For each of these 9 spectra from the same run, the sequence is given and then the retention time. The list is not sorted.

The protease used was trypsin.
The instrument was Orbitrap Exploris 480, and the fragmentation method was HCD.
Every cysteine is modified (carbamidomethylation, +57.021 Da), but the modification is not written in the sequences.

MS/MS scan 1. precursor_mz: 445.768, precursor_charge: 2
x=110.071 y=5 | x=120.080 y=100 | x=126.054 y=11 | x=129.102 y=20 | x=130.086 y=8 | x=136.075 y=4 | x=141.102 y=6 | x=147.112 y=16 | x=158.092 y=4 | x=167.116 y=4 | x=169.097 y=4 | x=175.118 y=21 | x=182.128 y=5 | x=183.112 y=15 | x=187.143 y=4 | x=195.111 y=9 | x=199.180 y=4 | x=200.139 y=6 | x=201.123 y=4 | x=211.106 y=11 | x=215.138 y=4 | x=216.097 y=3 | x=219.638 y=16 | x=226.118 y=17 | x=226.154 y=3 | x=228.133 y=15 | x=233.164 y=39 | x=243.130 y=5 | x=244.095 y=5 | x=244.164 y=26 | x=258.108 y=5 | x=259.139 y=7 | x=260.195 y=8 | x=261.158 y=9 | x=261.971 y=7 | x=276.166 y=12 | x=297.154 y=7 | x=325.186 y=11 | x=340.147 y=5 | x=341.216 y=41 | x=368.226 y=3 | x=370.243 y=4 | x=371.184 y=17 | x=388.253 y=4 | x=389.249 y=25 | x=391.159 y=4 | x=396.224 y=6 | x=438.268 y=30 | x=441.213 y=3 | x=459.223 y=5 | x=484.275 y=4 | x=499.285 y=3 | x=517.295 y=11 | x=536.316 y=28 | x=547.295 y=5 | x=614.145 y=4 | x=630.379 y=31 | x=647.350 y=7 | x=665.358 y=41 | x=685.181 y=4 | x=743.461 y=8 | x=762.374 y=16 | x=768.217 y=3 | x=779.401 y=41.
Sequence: FLIEQIK - 99%
Fragment assignments: 147.112: y1, 260.195: y2, 388.253: y3, 517.295: y4, 630.379: y5, 743.461: y6, 261.158: b2, 129.102: y1-18, 130.086: y1-17, 370.243: y3-18, 499.285: y4-18, 233.164: a2, 484.275: LIEQ internal, 120.080: F immonium
Retention time: 39.0 min

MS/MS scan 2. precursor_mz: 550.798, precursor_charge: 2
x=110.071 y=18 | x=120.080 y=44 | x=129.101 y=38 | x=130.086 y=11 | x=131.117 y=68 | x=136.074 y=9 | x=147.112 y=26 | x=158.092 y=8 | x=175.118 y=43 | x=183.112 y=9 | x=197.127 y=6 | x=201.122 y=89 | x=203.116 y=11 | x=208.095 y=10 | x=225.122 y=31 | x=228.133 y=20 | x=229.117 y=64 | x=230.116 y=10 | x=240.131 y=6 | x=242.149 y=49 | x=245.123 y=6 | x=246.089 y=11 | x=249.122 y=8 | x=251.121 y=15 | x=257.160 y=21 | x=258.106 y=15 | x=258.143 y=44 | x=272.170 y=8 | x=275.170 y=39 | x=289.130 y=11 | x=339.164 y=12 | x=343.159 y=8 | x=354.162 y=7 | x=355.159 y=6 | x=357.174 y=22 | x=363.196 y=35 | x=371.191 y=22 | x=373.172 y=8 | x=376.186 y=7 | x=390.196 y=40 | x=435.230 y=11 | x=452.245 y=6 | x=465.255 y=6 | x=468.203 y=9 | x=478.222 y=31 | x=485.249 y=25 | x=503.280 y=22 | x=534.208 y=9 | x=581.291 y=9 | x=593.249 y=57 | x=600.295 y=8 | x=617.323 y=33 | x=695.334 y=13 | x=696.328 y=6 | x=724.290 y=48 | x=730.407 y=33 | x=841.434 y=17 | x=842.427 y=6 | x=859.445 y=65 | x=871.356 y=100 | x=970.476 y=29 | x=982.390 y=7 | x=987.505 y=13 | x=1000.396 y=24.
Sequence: IQELNIDQK - 99%
Fragment assignments: 147.112: y1, 275.170: y2, 390.196: y3, 503.280: y4, 617.323: y5, 730.407: y6, 859.445: y7, 987.505: y8, 242.149: b2, 371.191: b3, 129.101: y1-18, 130.086: y1-17, 257.160: y2-18, 258.143: y2-17, 373.172: y3-17, 600.295: y5-17, 841.434: y7-18, 842.427: y7-17, 970.476: y8-17, 485.249: y8-18^2, 225.122: b2-17, 354.162: b3-17, 581.291: b5-17, 339.164: ELN-18 internal, 343.159: NID internal, 357.174: ELN internal
Probable second peptide in the scan: VEFMDDTSR, charge 2, m/z 550.24; its peaks: 175.118: y1, 229.117: b2, 363.196: y3, 376.186: b3, 478.222: y4, 593.249: y5, 724.290: y6, 871.356: y7, 1000.396: y8
Retention time: 28.5 min

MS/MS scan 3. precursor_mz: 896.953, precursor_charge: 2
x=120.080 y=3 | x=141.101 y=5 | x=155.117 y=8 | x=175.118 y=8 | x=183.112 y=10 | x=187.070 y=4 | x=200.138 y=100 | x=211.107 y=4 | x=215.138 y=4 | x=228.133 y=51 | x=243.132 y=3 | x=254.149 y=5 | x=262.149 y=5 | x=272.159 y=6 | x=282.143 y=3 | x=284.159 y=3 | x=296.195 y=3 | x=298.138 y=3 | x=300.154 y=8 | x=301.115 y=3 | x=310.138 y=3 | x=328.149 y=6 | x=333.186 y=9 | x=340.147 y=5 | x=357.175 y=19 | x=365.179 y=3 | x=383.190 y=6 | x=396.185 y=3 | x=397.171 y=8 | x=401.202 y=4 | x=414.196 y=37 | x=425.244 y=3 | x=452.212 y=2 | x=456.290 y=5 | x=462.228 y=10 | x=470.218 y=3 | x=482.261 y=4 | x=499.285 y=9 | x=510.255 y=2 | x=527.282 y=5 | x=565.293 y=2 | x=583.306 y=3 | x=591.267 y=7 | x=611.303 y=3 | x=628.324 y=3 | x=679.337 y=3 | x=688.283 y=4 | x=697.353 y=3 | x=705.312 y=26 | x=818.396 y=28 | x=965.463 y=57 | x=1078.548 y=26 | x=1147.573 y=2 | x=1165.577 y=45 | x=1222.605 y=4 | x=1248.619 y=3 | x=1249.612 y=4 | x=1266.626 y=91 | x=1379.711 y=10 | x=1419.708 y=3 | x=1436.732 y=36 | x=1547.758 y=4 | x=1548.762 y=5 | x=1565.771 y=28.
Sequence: NIEGITSLFINEEASR - 99%
Fragment assignments: 175.118: y1, 262.149: y2, 333.186: y3, 462.228: y4, 591.267: y5, 705.312: y6, 818.396: y7, 965.463: y8, 1078.548: y9, 1165.577: y10, 1266.626: y11, 1379.711: y12, 1436.732: y13, 1565.771: y14, 228.133: b2, 357.175: b3, 414.196: b4, 527.282: b5, 628.324: b6, 688.283: y6-17, 1147.573: y10-18, 1248.619: y11-18, 1419.708: y13-17, 1547.758: y14-18, 211.107: b2-17, 340.147: b3-17, 396.185: b4-18, 397.171: b4-17, 510.255: b5-17, 611.303: b6-17, 697.353: b7-18, 200.138: a2, 499.285: a5, 187.070: EG internal, 215.138: IT internal, 243.132: IE internal, 254.149: GIT-18 internal, 272.159: GIT internal, 282.143: IEG-18 internal, 300.154: IEG internal, 401.202: EGIT internal, 120.080: F immonium, 1249.612: y11-18 13C, 1548.762: y14-18 13C
Retention time: 52.4 min

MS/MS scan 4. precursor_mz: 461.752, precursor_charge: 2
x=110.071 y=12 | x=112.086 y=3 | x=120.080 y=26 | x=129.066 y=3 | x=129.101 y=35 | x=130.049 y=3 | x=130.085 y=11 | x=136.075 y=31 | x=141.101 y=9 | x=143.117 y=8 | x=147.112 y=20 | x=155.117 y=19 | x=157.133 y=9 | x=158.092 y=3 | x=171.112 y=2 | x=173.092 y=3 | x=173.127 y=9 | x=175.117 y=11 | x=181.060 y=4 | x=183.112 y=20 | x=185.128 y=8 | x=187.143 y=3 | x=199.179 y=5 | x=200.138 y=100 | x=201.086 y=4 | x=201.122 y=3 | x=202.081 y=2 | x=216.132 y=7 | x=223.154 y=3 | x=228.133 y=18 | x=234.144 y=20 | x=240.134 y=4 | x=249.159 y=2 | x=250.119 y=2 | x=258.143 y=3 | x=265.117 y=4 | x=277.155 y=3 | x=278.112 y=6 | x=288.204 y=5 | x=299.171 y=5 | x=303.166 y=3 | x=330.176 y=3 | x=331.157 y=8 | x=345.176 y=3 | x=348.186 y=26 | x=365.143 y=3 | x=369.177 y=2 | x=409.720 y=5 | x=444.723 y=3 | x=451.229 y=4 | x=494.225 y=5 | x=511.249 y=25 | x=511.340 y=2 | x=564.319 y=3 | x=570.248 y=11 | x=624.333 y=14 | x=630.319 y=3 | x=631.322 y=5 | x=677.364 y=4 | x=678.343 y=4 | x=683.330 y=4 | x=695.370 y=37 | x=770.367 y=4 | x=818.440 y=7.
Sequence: NIALYNSK - 99%
Fragment assignments: 147.112: y1, 234.144: y2, 348.186: y3, 511.249: y4, 624.333: y5, 695.370: y6, 228.133: b2, 299.171: b3, 129.101: y1-18, 130.085: y1-17, 216.132: y2-18, 330.176: y3-18, 331.157: y3-17, 494.225: y4-17, 677.364: y6-18, 678.343: y6-17, 200.138: a2, 157.133: IA-28 internal, 185.128: IA internal, 202.081: NS internal, 249.159: LY-28 internal, 250.119: YN-28 internal, 277.155: LY internal, 278.112: YN internal, 365.143: YNS internal, 136.075: Y immonium
Retention time: 26.4 min

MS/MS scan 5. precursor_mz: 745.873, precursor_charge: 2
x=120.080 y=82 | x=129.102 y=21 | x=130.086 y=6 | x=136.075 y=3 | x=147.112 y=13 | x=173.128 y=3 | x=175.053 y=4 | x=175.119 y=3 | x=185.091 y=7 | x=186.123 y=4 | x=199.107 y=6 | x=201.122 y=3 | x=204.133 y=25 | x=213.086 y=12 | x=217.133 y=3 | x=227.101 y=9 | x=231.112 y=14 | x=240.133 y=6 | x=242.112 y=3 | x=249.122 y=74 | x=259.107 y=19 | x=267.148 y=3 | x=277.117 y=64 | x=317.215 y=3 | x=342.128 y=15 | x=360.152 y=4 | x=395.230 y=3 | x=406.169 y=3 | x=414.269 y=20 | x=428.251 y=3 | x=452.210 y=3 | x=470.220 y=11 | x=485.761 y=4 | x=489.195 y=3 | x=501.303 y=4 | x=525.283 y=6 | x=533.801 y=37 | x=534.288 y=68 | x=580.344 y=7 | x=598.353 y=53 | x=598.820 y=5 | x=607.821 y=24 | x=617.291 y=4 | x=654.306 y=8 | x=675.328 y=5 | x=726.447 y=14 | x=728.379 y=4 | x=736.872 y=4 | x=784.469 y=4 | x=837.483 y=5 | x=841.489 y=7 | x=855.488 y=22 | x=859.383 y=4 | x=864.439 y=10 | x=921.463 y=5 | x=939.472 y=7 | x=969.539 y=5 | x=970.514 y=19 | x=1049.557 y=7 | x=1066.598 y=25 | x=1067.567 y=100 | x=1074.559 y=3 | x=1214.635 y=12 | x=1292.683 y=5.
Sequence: EFFPDEKPSPLGK - 99%
Fragment assignments: 147.112: y1, 204.133: y2, 317.215: y3, 414.269: y4, 501.303: y5, 598.353: y6, 726.447: y7, 855.488: y8, 428.251: y8^2, 970.514: y9, 485.761: y9^2, 1067.567: y10, 534.288: y10^2, 1214.635: y11, 607.821: y11^2, 277.117: b2, 129.102: y1-18, 130.086: y1-17, 186.123: y2-18, 580.344: y6-18, 837.483: y8-18, 1049.557: y10-18, 525.283: y10-18^2, 598.820: y11-18^2, 259.107: b2-18, 249.122: a2, 736.872: precursor-18^2, 185.091: PS internal, 213.086: PD internal, 342.128: PDE internal, 360.152: FPD internal, 470.220: PDEK internal, 489.195: FPDE internal, 654.306: PDEKPS internal, 120.080: F immonium
Retention time: 35.0 min

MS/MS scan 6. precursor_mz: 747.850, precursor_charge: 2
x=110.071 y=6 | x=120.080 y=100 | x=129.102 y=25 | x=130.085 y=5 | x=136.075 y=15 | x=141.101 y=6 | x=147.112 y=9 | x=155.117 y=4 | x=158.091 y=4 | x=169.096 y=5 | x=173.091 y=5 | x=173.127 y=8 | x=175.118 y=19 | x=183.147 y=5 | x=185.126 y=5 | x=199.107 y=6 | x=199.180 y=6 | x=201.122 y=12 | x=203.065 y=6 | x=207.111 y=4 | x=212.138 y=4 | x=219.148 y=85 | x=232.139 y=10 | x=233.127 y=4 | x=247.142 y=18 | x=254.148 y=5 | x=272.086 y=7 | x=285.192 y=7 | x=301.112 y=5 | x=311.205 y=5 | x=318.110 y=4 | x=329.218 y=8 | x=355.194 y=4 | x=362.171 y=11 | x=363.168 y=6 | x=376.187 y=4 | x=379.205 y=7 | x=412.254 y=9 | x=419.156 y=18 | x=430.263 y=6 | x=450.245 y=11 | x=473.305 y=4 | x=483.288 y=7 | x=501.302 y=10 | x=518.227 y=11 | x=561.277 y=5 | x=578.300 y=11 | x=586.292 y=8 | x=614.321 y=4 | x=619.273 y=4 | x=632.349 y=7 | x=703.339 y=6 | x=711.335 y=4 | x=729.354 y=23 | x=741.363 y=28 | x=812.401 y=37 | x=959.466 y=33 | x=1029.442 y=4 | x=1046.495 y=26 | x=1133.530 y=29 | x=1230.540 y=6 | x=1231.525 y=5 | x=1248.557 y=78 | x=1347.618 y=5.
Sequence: FVDSSFAYQAFGR - 99%
Fragment assignments: 175.118: y1, 232.139: y2, 379.205: y3, 450.245: y4, 578.300: y5, 741.363: y6, 812.401: y7, 959.466: y8, 1046.495: y9, 1133.530: y10, 1248.557: y11, 1347.618: y12, 247.142: b2, 362.171: b3, 158.091: y1-17, 561.277: y5-17, 1230.540: y11-18, 1231.525: y11-17, 518.227: b5-18, 219.148: a2, 203.065: DS internal, 120.080: F immonium, 136.075: Y immonium
Retention time: 44.5 min

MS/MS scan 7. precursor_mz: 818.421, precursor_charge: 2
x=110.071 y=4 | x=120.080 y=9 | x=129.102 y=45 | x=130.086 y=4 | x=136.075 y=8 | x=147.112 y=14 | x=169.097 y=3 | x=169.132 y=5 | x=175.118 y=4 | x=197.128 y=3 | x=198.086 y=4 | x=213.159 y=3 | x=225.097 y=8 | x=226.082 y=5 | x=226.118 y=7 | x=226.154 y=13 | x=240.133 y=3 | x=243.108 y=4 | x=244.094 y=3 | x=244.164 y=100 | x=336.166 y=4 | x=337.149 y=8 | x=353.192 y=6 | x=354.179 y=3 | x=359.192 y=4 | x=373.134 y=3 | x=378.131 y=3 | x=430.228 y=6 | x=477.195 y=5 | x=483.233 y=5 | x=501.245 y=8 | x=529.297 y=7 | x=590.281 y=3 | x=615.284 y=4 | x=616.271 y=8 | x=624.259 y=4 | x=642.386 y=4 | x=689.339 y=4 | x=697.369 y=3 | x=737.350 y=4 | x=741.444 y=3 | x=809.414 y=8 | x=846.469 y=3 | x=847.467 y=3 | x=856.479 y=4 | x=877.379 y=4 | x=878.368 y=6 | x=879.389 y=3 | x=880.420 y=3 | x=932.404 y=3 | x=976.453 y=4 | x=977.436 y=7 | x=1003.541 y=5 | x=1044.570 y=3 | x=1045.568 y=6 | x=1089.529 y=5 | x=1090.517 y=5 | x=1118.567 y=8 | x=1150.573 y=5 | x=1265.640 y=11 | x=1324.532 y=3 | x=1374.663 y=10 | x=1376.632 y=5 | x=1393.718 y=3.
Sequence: QNKFDFDVIVADPK - 99%
Fragment assignments: 147.112: y1, 244.164: y2, 359.192: y3, 430.228: y4, 529.297: y5, 642.386: y6, 741.444: y7, 856.479: y8, 1003.541: y9, 1118.567: y10, 1265.640: y11, 1393.718: y12, 697.369: y12^2, 243.108: b2, 129.102: y1-18, 130.086: y1-17, 226.154: y2-18, 225.097: b2-18, 226.082: b2-17, 353.192: b3-18, 354.179: b3-17, 501.245: b4-17, 615.284: b5-18, 616.271: b5-17, 877.379: b7-18, 878.368: b7-17, 976.453: b8-18, 977.436: b8-17, 1089.529: b9-18, 1090.517: b9-17, 1374.663: b12-18, 809.414: precursor-18^2, 213.159: VI internal, 378.131: DFD internal, 477.195: DFDV internal, 120.080: F immonium
Retention time: 42.9 min

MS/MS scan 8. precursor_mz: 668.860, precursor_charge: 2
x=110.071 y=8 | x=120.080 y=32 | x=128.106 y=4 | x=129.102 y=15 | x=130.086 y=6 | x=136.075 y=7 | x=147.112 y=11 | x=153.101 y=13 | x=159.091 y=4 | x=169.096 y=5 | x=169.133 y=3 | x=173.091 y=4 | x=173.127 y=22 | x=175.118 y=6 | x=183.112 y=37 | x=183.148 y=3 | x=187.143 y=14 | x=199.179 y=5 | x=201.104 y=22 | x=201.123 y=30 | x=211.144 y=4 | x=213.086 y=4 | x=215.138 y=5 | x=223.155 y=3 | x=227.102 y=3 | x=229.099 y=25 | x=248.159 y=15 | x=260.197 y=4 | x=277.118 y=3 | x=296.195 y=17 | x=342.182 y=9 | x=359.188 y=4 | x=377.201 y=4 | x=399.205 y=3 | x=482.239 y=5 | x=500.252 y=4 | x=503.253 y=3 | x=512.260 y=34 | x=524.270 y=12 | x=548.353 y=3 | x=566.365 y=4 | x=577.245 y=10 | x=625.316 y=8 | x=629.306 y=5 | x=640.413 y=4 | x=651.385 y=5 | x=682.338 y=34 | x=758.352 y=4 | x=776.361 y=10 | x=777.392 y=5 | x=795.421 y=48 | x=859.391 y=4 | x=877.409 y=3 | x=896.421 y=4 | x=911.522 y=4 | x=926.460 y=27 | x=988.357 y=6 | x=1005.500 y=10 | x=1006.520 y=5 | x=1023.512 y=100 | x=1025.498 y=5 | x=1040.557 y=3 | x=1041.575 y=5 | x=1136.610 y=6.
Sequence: VTIPMLGTFETK - 99%
Fragment assignments: 147.112: y1, 248.159: y2, 377.201: y3, 524.270: y4, 625.316: y5, 682.338: y6, 795.421: y7, 926.460: y8, 1023.512: y9, 512.260: y9^2, 201.123: b2, 129.102: y1-18, 130.086: y1-17, 359.188: y3-18, 1005.500: y9-18, 503.253: y9-18^2, 183.112: b2-18, 296.195: b3-18, 173.127: a2, 183.148: IP-28 internal, 187.143: TI-28 internal, 201.104: PM-28 internal, 211.144: IP internal, 215.138: TI internal, 229.099: PM internal, 277.118: FE internal, 342.182: IPM internal, 399.205: PMLG internal, 500.252: PMLGT internal, 120.080: F immonium
Retention time: 51.1 min

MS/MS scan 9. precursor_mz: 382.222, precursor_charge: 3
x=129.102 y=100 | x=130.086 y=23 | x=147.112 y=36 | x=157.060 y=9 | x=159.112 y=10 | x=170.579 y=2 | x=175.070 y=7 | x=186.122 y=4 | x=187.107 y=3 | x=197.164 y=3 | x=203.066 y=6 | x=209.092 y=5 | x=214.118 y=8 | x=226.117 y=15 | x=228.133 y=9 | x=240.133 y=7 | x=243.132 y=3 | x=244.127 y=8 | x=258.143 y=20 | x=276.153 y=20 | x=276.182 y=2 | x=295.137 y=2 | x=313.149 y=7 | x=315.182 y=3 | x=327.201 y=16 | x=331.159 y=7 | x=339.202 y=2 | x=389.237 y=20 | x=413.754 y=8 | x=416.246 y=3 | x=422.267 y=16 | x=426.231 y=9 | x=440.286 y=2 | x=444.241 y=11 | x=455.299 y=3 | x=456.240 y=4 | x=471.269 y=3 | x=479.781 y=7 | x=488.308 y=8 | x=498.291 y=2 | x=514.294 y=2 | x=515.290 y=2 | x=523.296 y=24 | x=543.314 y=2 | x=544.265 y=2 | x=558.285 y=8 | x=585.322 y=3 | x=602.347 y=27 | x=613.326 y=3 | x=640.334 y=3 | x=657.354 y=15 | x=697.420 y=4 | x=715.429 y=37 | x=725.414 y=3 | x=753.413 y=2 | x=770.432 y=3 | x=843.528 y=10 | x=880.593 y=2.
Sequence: VSDKINVLEK - 99%
Fragment assignments: 147.112: y1, 276.153: y2, 389.237: y3, 488.308: y4, 602.347: y5, 715.429: y6, 843.528: y7, 422.267: y7^2, 479.781: y8^2, 523.296: y9^2, 187.107: b2, 543.314: b5, 657.354: b6, 129.102: y1-18, 130.086: y1-17, 258.143: y2-18, 585.322: y5-17, 697.420: y6-18, 413.754: y7-17^2, 471.269: y8-17^2, 514.294: y9-18^2, 640.334: b6-17, 159.112: a2, 175.070: SD-28 internal, 186.122: NV-28 internal, 203.066: SD internal, 214.118: NV internal, 228.133: IN internal, 243.132: LE internal, 244.127: DK internal, 313.149: SDK-18 internal, 327.201: INV internal, 331.159: SDK internal, 440.286: INVL internal, 444.241: SDKI internal, 455.299: KINV internal, 456.240: NVLE internal
Retention time: 26.7 min